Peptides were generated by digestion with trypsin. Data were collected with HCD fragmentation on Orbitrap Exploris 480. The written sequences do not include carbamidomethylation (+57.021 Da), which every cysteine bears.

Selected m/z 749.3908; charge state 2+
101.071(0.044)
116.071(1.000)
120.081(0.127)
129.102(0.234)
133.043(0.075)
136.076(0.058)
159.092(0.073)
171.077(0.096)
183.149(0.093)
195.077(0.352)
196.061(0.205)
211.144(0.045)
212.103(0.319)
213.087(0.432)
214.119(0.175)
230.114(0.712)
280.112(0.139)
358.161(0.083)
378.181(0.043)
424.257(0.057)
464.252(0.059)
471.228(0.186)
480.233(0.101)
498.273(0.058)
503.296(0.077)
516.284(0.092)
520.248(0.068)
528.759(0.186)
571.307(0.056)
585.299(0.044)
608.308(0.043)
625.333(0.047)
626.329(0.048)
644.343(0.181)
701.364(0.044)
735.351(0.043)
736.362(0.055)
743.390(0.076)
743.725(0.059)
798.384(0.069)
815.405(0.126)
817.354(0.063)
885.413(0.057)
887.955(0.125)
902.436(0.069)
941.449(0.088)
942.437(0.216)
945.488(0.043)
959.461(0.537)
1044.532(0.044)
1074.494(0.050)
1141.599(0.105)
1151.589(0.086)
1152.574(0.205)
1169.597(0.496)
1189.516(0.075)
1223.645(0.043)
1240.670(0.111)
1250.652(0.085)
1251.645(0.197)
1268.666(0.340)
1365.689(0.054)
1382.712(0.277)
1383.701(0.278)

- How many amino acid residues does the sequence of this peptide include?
  14 residues.

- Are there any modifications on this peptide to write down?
  Yes, the peptide carries cyclisation to pyroglutamate on the N-terminus.

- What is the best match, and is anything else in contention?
  (pyro)-QLKYQGNSGPLVNP
Reliability: 99%
Other possibilities: none close

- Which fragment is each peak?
  116.071 (y1), 230.114 (y2), 516.284 (b4), 644.343 (b5), 701.364 (b6), 815.405 (b7), 902.436 (b8), 959.461 (b9), 480.233 (b9^2), 528.759 (b10^2), 1169.597 (b11), 585.299 (b11^2), 1268.666 (b12), 1382.712 (b13), 212.103 (y2-H2O), 213.087 (y2-NH3), 424.257 (y4-H2O), 498.273 (b4-H2O), 626.329 (b5-H2O), 798.384 (b7-NH3), 885.413 (b8-NH3), 941.449 (b9-H2O), 942.437 (b9-NH3), 471.228 (b9-H2O^2), 520.248 (b10-NH3^2), 1151.589 (b11-H2O), 1152.574 (b11-NH3), 1250.652 (b12-H2O), 1251.645 (b12-NH3), 1365.689 (b13-NH3), 1141.599 (a11), 1240.670 (a12), 183.149 (internal-PL-CO), 211.144 (internal-PL), 214.119 (internal-VN), 101.071 (imm. Q), 136.076 (imm. Y)
Looks chimeric with: CFDGSLFEYCAK, charge 2, m/z 748.81; its peaks: 378.181 (y3), 817.354 (y6), 1074.494 (y9), 1189.516 (y10)